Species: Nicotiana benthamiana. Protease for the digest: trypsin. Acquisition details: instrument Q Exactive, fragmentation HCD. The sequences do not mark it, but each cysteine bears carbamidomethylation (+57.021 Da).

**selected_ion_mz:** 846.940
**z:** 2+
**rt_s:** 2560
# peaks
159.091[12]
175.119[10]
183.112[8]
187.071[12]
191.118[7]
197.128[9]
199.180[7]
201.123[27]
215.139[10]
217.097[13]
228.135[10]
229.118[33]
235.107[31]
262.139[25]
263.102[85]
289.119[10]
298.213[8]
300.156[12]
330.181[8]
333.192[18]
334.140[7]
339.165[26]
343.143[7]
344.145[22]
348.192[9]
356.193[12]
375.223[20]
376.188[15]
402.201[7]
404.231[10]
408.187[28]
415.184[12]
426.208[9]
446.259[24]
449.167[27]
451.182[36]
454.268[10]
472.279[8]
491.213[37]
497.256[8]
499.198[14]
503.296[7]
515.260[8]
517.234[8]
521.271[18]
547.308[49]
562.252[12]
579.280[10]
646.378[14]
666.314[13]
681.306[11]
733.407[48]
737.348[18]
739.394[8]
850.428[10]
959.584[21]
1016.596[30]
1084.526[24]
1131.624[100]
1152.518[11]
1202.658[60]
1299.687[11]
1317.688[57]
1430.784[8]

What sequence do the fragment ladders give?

Precursor: m/z 846.940; charge: 2+; neutral mass: 1691.865 Da.

From the C-terminus, the y series, with water plus one proton (19.018) as its origin:
y2 262.139: +243.121 = a gap (could be D + K, or R + S, in either order)
y3 375.223: +113.084 = L/I
y4 446.259: +71.036 = A
y5 547.308: +101.049 = T
y6 646.378: +99.070 = V
y7 733.407: +87.029 = S
y9 959.584: +226.177 = a gap consistent with L/I + L/I
y10 1016.596: +57.012 = G
y11 1131.624: +115.028 = a gap consistent with D
y12 1202.658: +71.034 = A
y13 1317.688: +115.030 = D
How far from the last y ion to MH+? 375.18 = residues not identified by this step

The b ladder begins at 1.007 (a proton) and is read from the N-terminus:
b2 263.102: +262.095 = a gap (could be D + F, or M + M, in either order)
b3 376.188: +113.086 = L/I
b4 491.213: +115.025 = D
b5 562.252: +71.039 = A

Combined: [262.095 Da]LDA[115.028 Da]G[226.177 Da]SVTAL[243.121 Da]. These steps give only the mass of each gap. L stands for leucine or isoleucine, which have the same mass.

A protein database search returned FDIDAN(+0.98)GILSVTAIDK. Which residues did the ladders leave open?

262.095 Da is FD, whose residues add up to 262.095.
115.028 Da is N(+0.98), whose residues add up to 115.027.
226.177 Da is IL, whose residues add up to 226.168.
243.121 Da is DK, whose residues add up to 243.122.
The whole peptide comes to 1691.862 Da, against 1691.865 measured.

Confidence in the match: 99%
Matched peaks: internal-LS-H2O 183.112, internal-DA 187.071, internal-LS 201.123, internal-DI 229.118, a2 235.107, y2 262.139, b2 263.102, internal-IDA 300.156, internal-DID 344.145, a3 348.192, y3 375.223, b3 376.188, internal-DIDA 415.184, y4 446.259, b4 491.213, y5 547.308, b5 562.252, y6 646.378, y7 733.407, y9 959.584, y10 1016.596, y11 1131.624, y12 1202.658, y13-H2O 1299.687, y13 1317.688